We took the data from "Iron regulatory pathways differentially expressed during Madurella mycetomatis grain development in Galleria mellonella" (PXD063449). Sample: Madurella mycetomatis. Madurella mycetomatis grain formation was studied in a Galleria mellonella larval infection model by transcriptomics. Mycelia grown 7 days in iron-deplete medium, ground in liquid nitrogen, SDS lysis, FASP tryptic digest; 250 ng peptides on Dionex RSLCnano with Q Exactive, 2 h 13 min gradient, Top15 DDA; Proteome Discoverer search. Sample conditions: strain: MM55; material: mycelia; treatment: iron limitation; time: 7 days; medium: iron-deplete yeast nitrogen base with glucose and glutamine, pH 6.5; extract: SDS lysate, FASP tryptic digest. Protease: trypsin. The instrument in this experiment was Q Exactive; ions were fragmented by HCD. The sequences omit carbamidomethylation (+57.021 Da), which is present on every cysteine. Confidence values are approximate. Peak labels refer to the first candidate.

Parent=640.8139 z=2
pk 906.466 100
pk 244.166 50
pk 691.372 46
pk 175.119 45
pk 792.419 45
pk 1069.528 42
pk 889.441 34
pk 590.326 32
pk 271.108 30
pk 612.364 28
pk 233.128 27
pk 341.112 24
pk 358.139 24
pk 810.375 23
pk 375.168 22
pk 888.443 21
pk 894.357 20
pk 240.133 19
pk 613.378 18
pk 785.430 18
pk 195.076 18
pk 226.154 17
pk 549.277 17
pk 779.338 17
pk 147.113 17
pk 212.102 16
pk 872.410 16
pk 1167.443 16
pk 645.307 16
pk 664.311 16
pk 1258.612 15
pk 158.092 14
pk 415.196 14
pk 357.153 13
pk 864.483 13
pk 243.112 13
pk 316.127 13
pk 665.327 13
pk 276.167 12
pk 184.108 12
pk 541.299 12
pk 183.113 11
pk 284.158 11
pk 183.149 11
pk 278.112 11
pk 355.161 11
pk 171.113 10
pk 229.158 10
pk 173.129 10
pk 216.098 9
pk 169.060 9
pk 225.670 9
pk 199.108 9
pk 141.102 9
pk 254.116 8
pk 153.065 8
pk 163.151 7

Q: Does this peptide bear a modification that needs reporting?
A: The answer is no.

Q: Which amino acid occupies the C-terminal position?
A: Arginine, i.e. R.

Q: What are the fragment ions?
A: {"158.092": "y1-NH3", "175.119": "y1", "184.108": "a2", "195.076": "b2-NH3", "212.102": "b2", "216.098": "internal NT", "276.167": "y2", "278.112": "internal YN", "357.153": "b3-H2O", "358.139": "b3-NH3", "375.168": "b3", "590.326": "y5", "691.372": "y6", "792.419": "y7", "888.443": "y8-H2O", "889.441": "y8-NH3", "906.466": "y8", "1069.528": "y9"}

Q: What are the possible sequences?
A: NPYNTTSNLTR
How sure: firm, 99%

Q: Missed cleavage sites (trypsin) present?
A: None.

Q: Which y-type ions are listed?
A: y1, y2, y5, y6, y7, y8 and y9.